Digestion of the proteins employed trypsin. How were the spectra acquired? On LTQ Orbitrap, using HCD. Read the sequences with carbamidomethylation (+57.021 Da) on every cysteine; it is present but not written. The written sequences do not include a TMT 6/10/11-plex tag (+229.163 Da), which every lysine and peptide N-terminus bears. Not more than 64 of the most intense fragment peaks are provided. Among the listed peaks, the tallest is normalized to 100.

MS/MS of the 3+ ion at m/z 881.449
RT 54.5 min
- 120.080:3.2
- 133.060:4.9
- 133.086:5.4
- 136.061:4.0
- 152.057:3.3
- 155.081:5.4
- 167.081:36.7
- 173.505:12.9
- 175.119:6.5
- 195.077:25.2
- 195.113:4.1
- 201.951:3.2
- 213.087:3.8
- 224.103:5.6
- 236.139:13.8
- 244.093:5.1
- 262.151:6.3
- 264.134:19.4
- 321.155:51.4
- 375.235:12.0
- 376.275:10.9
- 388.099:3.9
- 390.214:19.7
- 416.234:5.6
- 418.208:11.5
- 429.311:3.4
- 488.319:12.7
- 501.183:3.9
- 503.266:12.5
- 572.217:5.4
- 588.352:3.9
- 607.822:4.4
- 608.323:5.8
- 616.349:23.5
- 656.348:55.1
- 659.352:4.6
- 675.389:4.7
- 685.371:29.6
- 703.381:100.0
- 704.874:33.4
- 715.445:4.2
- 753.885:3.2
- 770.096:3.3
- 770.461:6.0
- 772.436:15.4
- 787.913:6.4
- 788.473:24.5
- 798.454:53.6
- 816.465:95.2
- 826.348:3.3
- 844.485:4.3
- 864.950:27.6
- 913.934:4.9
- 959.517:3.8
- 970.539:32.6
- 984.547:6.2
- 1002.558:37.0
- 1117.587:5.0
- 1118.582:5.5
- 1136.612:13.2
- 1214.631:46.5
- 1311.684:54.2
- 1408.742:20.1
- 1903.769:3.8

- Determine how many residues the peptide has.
  23 residues long.

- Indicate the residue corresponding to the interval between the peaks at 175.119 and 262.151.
  Difference 87.032, in line with serine (S) (residue mass 87.032).

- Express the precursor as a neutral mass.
  The neutral mass is 2641.325 Da, from (m/z − 1.00728) × 3.

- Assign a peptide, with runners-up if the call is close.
  GESLSLPGPS[+79.9663]PPPDGTEQVIISR
Probability: 99%

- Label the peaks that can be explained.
  y1 +R = 175.119, y2 +S = 262.151, y3 +I = 375.235, y4 +I = 488.319, y6 +QV = 715.445, y7 +E = 844.485, y9 +GT = 1002.558, y10 +D = 1117.587, y11 +P = 1214.631, y11++ = 607.822, y12 +P = 1311.684, y12++ = 656.348, y13 +P = 1408.742, y13++ = 704.874, y17++ = 913.934, b2 +GE = 416.234, b3 +S = 503.266, b4 +L = 616.349, b5 +S = 703.381, b6 +L = 816.465, b8 +PG = 970.539, y9-H2O = 984.547, y15-H3PO4++ = 787.913, y17-H3PO4++ = 864.950, b5-H2O = 685.371, b6-H2O = 798.454, b10-H3PO4 = 1136.612, a4 = 588.352, a5 = 675.389, a6 = 788.473, internal-PG = 155.081, internal-PP = 195.113, internal-PD = 213.087, y11++ 13C = 608.323, y10 13C = 1118.582